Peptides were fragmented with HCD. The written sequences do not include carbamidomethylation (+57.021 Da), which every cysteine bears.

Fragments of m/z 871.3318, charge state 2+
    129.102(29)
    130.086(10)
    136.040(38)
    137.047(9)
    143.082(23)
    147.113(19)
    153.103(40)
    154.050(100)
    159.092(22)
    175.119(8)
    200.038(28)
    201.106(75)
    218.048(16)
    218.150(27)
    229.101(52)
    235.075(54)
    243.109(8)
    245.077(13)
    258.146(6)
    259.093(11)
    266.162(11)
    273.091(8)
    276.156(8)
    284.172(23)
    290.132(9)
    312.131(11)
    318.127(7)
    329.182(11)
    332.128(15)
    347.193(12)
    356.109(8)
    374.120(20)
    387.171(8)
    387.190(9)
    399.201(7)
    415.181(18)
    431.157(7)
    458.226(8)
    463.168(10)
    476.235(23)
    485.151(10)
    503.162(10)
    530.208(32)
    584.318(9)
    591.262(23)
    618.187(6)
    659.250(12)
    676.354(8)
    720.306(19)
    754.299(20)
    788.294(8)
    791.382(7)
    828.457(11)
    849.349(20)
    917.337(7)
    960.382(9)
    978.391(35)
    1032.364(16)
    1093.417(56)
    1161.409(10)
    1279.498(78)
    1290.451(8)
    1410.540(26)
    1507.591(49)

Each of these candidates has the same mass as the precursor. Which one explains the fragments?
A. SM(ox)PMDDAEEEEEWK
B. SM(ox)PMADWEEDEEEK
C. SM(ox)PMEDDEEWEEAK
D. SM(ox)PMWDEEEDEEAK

D, i.e. SM(ox)PMWDEEEDEEAK. A count of matched b and y ions gives 11 for A, 10 for B, 11 for C and 16 for D.

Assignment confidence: 0.99
Marked peaks: {"y1-H2O+": 129.102, "y1-NH3+": 130.086, "y1+": 147.113, "W immonium": 159.092, "int. PM-CO": 201.106, "y2+": 218.150, "int. PM": 229.101, "b2+": 235.075, "int. DE": 245.077, "int. EE": 259.093, "int. MW-CO": 290.132, "int. MW": 318.127, "y3-H2O+": 329.182, "b3+": 332.128, "y3+": 347.193, "int. DEE-H2O": 356.109, "int. DEE": 374.120, "int. PMW": 415.181, "int. WDE": 431.157, "y4-H2O+": 458.226, "b4+": 463.168, "y4+": 476.235, "int. DEEE": 503.162, "int. PMWD": 530.208, "y5+": 591.262, "int. PMWDE": 659.250, "y6+": 720.306, "y12++": 754.299, "int. PMWDEE": 788.294, "y7+": 849.349, "y8-H2O+": 960.382, "y8+": 978.391, "y9+": 1093.417, "y10+": 1279.498, "y11+": 1410.540, "y12+": 1507.591}